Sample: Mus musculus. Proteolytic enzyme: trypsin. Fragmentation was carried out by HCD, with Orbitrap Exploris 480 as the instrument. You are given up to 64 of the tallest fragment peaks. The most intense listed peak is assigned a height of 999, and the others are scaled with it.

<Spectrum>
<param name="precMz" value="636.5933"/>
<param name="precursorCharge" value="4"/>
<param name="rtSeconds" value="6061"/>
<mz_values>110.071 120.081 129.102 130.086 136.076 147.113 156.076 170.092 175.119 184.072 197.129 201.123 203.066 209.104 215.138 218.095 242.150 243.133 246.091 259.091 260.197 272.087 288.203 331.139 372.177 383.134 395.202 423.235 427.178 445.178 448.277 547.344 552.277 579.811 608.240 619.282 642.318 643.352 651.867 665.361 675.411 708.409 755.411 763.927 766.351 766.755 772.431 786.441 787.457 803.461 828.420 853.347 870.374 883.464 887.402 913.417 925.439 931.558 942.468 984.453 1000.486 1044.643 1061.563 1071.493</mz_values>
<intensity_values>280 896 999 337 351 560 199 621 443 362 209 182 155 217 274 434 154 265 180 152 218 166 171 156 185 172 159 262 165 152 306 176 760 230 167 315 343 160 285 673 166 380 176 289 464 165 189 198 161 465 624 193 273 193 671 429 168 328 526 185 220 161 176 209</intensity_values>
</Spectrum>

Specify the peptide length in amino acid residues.
21 residues long.

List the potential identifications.
NMIREQDLQLEELKQQVSTLK
Match confidence: 0.99

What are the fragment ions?
| m/z | ion |
|---|---|
| 129.102 | y_1-H2O |
| 130.086 | y_1-NH3 |
| 147.113 | y_1 |
| 218.095 | a_2 |
| 246.091 | b_2 |
| 260.197 | y_2 |
| 372.177 | int(LEE) |
| 448.277 | y_4 |
| 547.344 | y_5 |
| 643.352 | y_11-NH3++ |
| 651.867 | y_11++ |
| 675.411 | y_6 |
| 708.409 | y_12++ |
| 763.927 | y_13-NH3++ |
| 766.755 | y_19+++ |
| 772.431 | y_13++ |
| 786.441 | y_7-NH3 |
| 803.461 | y_7 |
| 870.374 | b_7-NH3 |
| 887.402 | b_7 |
| 931.558 | y_8 |
| 1000.486 | b_8 |
| 1044.643 | y_9 |
Another precursor seems to contribute: SDSAFFWEER (2+), giving y_1 175.119, b_2 203.066, y_4 619.282, y_5 766.351, y_6 913.417, y_7 984.453, y_8 1071.493